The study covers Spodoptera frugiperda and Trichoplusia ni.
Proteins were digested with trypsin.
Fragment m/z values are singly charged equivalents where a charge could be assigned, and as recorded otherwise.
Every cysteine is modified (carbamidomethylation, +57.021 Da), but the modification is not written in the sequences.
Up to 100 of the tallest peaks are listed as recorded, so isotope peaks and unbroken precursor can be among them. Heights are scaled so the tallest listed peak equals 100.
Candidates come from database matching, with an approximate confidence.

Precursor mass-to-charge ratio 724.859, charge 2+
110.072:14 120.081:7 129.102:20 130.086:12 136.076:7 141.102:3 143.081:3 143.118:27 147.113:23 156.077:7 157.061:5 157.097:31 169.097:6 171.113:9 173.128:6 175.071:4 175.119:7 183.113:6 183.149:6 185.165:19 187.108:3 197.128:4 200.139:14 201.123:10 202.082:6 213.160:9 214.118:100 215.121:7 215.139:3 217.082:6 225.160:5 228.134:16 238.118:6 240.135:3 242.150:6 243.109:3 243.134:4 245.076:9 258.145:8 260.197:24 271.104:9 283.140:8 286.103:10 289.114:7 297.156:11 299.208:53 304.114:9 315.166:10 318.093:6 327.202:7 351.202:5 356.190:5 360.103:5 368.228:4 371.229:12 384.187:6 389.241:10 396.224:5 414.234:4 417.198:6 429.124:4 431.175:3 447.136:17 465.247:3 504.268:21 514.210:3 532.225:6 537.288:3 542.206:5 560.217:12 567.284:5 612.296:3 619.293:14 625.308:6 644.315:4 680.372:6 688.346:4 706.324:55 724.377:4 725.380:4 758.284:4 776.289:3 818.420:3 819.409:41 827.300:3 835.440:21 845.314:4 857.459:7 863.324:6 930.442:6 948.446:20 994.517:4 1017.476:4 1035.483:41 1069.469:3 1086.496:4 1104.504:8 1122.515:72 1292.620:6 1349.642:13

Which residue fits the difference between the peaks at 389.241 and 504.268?
Here the gap is 115.027, a match for aspartate (D) with its residue mass of 115.027.

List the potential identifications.
VGGLSSEISDDEIK [0.99]

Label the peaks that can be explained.
147.11 [y1], 260.20 [y2], 389.24 [y3], 504.27 [y4], 619.29 [y5], 706.32 [y6], 819.41 [y7], 948.45 [y8], 1035.48 [y9], 1122.52 [y10], 1292.62 [y12], 1349.64 [y13], 157.10 [b2], 214.12 [b3], 327.20 [b4], 414.23 [b5], 130.09 [y1-NH3], 371.23 [y3-H2O], 930.44 [y8-H2O], 1017.48 [y9-H2O], 1104.50 [y10-H2O], 396.22 [b5-H2O], 612.30 [b7-H2O], 129.10 [a2], 299.21 [a4], 143.12 [internal GL-CO], 157.06 [internal SS-H2O], 171.11 [internal GL], 173.13 [internal LS-CO], 175.07 [internal SS], 183.11 [internal LS-H2O], 201.12 [internal LS], 215.14 [internal EI-CO], 217.08 [internal SE], 228.13 [internal GGL], 240.14 [internal GLS-H2O], 243.13 [internal EI], 245.08 [internal DE], 258.15 [internal GLS], 286.10 [internal SSE-H2O], 304.11 [internal SSE], 315.17 [internal GGLS], 318.09 [internal SDD], 360.10 [internal DDE], 417.20 [internal LSSE], 431.18 [internal ISDD], 447.14 [internal SDDE], 215.12 [b3 M+1]

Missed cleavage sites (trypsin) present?
Missed sites: 0.

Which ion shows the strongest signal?
mz=214.118; ion=b3; description=the first 3 residues (VGG), charge 1+